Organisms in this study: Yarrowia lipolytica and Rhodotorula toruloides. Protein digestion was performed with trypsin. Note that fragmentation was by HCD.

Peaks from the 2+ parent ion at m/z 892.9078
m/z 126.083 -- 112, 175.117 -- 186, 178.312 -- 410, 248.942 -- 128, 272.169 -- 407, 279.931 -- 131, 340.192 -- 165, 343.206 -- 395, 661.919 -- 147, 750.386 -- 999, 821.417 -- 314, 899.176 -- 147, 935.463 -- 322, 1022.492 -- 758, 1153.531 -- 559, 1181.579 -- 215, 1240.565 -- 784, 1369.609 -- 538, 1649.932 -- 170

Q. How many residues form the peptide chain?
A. A total of 17 residues.

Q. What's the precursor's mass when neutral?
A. The calculation (m/z − 1.00728) × 2 returns 1783.801 Da.

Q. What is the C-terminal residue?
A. R = arginine.

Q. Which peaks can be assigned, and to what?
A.
175.117 y1
272.169 y2
343.206 y3
750.386 y6
821.417 y7
935.463 y8
1022.492 y9
1153.531 y10
1240.565 y11
1369.609 y12

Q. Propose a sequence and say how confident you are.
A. VAGGMESMSNAPFYAPR
Posterior probability: 0.99

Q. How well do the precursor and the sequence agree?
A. Calculated m/z 892.9084 implies an error of -0.6 ppm.

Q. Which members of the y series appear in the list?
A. y1, y2, y3, y6, y7, y8, y9, y10, y11 and y12.